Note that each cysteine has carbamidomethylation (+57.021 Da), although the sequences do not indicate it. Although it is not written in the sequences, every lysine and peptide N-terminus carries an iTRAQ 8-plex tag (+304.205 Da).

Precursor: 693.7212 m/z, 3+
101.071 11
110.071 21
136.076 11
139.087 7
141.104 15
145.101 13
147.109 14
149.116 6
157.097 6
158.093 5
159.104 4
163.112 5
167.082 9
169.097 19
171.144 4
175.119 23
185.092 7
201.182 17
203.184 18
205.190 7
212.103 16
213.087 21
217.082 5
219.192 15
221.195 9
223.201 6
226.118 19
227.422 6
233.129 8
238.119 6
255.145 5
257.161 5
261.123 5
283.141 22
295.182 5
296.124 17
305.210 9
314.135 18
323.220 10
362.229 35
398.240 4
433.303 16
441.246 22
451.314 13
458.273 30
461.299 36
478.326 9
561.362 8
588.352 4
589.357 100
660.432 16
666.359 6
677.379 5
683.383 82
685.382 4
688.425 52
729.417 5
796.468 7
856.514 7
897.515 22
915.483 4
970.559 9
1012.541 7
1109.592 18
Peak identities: {"175.119": "y1 +R", "458.273": "y4 +PSV", "683.383": "y6 +PQ", "796.468": "y7 +L", "897.515": "y8 +T", "1012.541": "y9 +D", "1109.592": "y10 +P", "362.229": "b1 +G", "461.299": "b2 +V", "589.357": "b3 +Q", "688.425": "b4 +V", "856.514": "b6 +PA", "970.559": "b7 +N", "158.093": "y1-NH3", "257.161": "y2-NH3", "441.246": "y4-NH3", "666.359": "y6-NH3", "433.303": "a2", "561.362": "a3", "660.432": "a4", "157.097": "internal-PS-CO", "167.082": "internal-PS-H2O", "169.097": "internal-PA", "185.092": "internal-PS", "212.103": "internal-NP", "213.087": "internal-PD", "217.082": "internal-DT", "226.118": "internal-PQ", "283.141": "internal-PAN", "296.124": "internal-PDT-H2O", "314.135": "internal-PDT", "101.071": "immonium Q", "305.210": "whole tag"}
Matches:
1. GVQVPANPDTLPQPSVR [very high, 99%]
Mods: only the fixed ones
Calculated mass: 2078.1427 Da
Share of listed intensity explained: 72%
Backbone bonds with an ion: 12 of 16
Organism: Capra hircus
Observed mass: 2078.142 Da

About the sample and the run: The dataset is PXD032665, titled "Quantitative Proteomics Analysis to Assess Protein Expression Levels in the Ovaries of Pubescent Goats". The sample was taken from Capra hircus. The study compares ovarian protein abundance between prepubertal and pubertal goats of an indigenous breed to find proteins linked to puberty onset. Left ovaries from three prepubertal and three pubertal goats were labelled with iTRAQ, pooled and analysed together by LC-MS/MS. Sample details: strain: Anhui white goat; material: ovary; itraq mix: prepubertal and pubertal ovaries. Proteins were digested with trypsin. MS instrument: Q Exactive HF.